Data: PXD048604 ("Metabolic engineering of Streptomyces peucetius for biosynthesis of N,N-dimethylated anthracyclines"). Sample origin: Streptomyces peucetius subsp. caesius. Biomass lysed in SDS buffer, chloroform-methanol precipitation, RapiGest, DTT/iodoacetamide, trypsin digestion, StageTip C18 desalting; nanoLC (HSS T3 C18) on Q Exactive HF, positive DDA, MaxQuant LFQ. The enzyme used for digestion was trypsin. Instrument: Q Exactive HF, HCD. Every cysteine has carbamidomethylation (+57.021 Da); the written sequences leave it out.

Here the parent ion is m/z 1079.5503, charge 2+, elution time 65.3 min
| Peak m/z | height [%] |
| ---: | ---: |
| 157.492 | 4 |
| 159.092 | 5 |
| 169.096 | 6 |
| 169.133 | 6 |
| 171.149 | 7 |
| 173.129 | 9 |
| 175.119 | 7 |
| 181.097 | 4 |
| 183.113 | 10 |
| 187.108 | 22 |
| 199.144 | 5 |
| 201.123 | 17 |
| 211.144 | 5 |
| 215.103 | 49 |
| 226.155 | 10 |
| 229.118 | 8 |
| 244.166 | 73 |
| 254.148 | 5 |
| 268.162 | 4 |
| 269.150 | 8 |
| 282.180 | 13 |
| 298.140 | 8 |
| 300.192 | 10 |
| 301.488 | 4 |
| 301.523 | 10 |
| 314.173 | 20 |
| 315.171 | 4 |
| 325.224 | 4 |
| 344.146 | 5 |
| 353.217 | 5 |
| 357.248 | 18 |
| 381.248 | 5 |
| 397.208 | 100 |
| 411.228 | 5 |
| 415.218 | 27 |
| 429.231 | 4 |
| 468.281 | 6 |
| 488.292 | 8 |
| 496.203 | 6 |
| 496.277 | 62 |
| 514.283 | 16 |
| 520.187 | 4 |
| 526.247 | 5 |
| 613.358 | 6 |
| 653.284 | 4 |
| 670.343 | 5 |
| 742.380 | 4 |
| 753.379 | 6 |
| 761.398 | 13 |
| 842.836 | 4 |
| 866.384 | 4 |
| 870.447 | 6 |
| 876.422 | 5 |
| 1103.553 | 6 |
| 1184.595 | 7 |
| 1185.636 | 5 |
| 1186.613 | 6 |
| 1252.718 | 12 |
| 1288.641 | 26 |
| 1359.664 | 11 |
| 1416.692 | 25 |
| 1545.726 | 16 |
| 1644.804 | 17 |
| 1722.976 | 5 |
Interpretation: DVVTVVEGAGQNLDCIMLPK
ID confidence: 0.99
PTMs: only the fixed ones | Elemental formula: C92H156N24O31S2 | Precursor error: +2.3 ppm | Share of listed intensity explained: 78% | Organism: Streptomyces peucetius | Neutral mass: 2157.086 Da
Fragment ions: 171.149: int VV-CO | 173.129: int VT-CO | 183.113: int VT-H2O | 187.108: a2+ | 199.144: int VV | 201.123: int VT | 211.144: int LP | 215.103: b2+ | 226.155: y2-H2O+ | 229.118: int VE | 244.166: y2+ | 282.180: int VVT-H2O | 300.192: int VVT | 314.173: b3+ | 357.248: y3+ | 397.208: b4-H2O+ | 415.218: b4+ | 429.231: int TVVE | 488.292: y4+ | 496.277: b5-H2O+ | 514.283: b5+ | 520.187: int DCIM | 613.358: b6+ | 761.398: y6+ | 870.447: b9+ | 876.422: y7+ | 1103.553: y9+ | 1288.641: y11+ | 1359.664: y12+ | 1416.692: y13+ | 1545.726: y14+ | 1644.804: y15+